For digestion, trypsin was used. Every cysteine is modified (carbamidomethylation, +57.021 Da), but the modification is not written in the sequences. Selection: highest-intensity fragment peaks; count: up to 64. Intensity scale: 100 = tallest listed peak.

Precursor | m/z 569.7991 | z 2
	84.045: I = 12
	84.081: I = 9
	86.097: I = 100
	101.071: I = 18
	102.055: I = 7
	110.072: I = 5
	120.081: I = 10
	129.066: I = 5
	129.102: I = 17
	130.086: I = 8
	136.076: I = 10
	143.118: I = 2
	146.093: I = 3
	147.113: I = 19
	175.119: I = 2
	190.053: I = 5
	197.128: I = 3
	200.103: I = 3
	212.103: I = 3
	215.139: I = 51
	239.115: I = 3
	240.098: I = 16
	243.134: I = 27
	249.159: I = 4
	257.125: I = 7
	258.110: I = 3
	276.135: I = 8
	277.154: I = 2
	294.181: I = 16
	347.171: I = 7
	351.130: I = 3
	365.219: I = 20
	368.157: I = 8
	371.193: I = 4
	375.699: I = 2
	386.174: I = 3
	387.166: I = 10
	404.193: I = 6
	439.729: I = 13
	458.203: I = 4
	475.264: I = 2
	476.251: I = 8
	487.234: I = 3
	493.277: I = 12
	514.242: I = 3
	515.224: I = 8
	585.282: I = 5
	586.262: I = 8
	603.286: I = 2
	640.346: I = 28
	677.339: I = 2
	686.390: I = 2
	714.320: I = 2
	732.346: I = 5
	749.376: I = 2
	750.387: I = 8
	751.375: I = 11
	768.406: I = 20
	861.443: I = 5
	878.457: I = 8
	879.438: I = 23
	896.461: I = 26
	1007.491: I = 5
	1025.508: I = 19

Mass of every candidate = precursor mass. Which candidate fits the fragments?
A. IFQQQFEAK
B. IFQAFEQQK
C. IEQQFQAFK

C, IEQQFQAFK.

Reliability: 0.99
What each peak is: imm E-H2O = 84.045 | imm K-NH3 = 84.081 | imm L/I = 86.097 | imm Q = 101.071 | imm E = 102.055 | imm F = 120.081 | y1-H2O = 129.102 | y1-NH3 = 130.086 | y1 = 147.113 | int(QA) = 200.103 | a2 = 215.139 | int(EQ-H2O) = 240.098 | b2 = 243.134 | int(QQ) = 257.125 | int(EQ) = 258.110 | int(QF) = 276.135 | y2-NH3 = 277.154 | y2 = 294.181 | int(FQA) = 347.171 | y3 = 365.219 | b3 = 371.193 | int(QQF) = 404.193 | y4-H2O = 475.264 | y4-NH3 = 476.251 | y4 = 493.277 | y5 = 640.346 | y6-NH3 = 751.375 | y6 = 768.406 | y7-NH3 = 879.438 | y7 = 896.461 | y8-H2O = 1007.491 | y8 = 1025.508